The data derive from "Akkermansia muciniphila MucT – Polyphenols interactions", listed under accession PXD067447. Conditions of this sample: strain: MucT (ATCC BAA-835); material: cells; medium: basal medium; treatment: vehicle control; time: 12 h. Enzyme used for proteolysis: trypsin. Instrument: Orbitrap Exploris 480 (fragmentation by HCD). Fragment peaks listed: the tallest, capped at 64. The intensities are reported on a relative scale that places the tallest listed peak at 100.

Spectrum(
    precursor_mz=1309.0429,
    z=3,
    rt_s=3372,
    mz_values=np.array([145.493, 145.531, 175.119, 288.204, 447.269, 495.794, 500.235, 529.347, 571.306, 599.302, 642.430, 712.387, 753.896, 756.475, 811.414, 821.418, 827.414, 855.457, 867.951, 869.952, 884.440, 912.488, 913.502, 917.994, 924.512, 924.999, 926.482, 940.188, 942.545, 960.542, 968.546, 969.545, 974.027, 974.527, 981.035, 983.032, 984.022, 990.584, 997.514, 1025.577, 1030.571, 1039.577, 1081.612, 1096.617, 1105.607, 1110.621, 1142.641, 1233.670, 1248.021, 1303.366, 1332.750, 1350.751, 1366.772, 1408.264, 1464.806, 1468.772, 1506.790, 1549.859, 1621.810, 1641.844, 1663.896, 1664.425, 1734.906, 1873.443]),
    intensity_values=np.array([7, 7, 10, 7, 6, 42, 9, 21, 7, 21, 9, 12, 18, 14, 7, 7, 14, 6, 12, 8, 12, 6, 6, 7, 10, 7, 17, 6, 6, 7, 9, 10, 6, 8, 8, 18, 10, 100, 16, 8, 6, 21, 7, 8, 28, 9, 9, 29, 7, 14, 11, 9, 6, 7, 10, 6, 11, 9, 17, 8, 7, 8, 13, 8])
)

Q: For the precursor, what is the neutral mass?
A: It is 3924.107 Da, since (m/z − 1.00728) × 3 gives that value.

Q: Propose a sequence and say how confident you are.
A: ALGEEVLDGILDKSSNPLLLILDC(pam)VQDPHNLGAILR (confidence 90%)

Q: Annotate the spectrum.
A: 175.12 -> y1, 288.20 -> y2, 447.27 -> y8^2, 495.79 -> y9^2, 500.24 -> b5, 529.35 -> y5, 571.31 -> a6, 599.30 -> b6, 642.43 -> y6, 712.39 -> b7, 753.90 -> y13^2, 756.48 -> y7, 811.41 -> y14^2, 821.42 -> b16^2, 827.41 -> b8, 867.95 -> y15^2, 869.95 -> b17^2, 884.44 -> b9, 926.48 -> b18^2, 974.03 -> b19-H2O^2, 974.53 -> b19-NH3^2, 981.04 -> y17^2, 983.03 -> b19^2, 990.58 -> y9, 997.51 -> b10, 1030.57 -> b20-H2O^2, 1039.58 -> b20^2, 1105.61 -> y10, 1110.62 -> b11, 1142.64 -> y20^2, 1233.67 -> y11, 1303.37 -> prec-NH3^3, 1332.75 -> y12, 1350.75 -> y24^2, 1408.26 -> y25^2, 1464.81 -> y26^2, 1506.79 -> y13, 1549.86 -> y28^2, 1621.81 -> y14, 1641.84 -> b16, 1663.90 -> y30^2, 1734.91 -> y15

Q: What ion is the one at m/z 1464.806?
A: The peak at m/z 1464.806 is y26^2: the last 26 residues (LDKSSNPLLLILDCVQDPHNLGAILR), charge 2+.

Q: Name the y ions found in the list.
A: y1, y2, y5, y6, y7, y8, y9, y10, y11, y12, y13, y14, y15, y17, y20, y24, y25, y26, y28 and y30.